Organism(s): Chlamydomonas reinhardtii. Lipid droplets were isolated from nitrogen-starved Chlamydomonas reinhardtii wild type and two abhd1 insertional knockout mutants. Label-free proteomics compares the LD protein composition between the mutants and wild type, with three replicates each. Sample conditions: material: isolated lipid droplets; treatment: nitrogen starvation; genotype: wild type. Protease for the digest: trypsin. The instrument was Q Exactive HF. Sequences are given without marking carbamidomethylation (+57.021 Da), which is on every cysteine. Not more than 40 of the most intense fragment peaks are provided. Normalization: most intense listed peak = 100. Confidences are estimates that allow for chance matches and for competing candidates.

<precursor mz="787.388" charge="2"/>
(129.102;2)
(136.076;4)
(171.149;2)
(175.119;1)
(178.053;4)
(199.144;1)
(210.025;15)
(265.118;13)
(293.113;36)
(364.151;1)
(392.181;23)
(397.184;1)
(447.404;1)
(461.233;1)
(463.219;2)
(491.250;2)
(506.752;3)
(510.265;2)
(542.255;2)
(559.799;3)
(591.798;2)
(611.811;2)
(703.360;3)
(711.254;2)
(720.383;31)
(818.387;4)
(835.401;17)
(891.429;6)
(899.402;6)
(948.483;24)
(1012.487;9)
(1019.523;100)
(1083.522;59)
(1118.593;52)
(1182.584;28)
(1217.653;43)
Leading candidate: YEVVALDM(ox)RGYNK, 0.90
Modified residues: oxidation on M8
Formula: C69H108N18O22S
Intensity explained: 82%
Backbone bonds with an ion: 5 of 12
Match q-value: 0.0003
Protein match: AB hydrolase-1 domain-containing protein (CHLRE_12g540550v5, A0A2K3D6X9)
Observed mass: 1572.761 Da
Assigned peaks:
y7+	899.402
y8+ +L	1012.487
y8++	506.752
y9+ +A	1083.522
y10+ +V	1182.584
y10++	591.798
b2+ +YE	293.113
b3+ +V	392.181
b4+ +V	491.250
y1-H2O+	129.102
y6-CH4SO+	720.383
y7-CH4SO+	835.401
y8-CH4SO+	948.483
y9-CH4SO+	1019.523
y10-CH4SO+	1118.593
y10-CH4SO++	559.799
a2+	265.118
Imm-Y	136.076